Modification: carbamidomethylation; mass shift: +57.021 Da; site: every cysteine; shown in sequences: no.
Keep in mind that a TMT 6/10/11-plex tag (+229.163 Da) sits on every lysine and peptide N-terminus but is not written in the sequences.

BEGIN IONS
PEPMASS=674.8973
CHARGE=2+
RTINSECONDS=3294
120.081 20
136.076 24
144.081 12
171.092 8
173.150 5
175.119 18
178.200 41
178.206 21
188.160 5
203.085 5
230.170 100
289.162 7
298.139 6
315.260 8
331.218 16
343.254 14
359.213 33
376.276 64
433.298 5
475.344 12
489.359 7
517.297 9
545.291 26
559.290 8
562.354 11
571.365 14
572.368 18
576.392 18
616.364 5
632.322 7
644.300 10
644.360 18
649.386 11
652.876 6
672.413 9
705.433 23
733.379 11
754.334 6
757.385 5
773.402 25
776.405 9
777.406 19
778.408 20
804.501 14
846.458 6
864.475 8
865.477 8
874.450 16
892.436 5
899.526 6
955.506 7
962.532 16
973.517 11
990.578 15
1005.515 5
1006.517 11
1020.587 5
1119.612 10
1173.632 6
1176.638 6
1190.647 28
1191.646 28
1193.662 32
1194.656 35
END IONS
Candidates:
* EWVETVK: 99%
Elemental formula: C57[13C]8H103N11[15N]2O17
Calculated mass: 1347.7804 Da
Precursor error: -0.3 ppm
Share of listed intensity explained: 42%
Bonds covered: 6 of 6
Observed mass: 1347.780 Da
Fragment matches: 230.170 -> whole tag, 331.218 -> a1, 359.213 -> b1, 376.276 -> y1, 475.344 -> y2, 517.297 -> a2, 545.291 -> b2, 576.392 -> y3, 616.364 -> a3, 644.360 -> b3, 705.433 -> y4, 773.402 -> b4, 804.501 -> y5, 846.458 -> a5, 874.450 -> b5, 955.506 -> b6-H2O, 973.517 -> b6, 990.578 -> y6

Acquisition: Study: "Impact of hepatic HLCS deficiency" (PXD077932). Species sampled: Mus musculus. The sample: run type: fraction series; material: liver; genotype: Hlcs floxed; time: 24 h fasted; tmt mix: eGFP-injected control and iCre-injected Hlcs liver knockout; fraction: 3. Peptides were generated by digestion with trypsin. For these measurements the instrument was Orbitrap Fusion Lumos and fragmentation was done by HCD.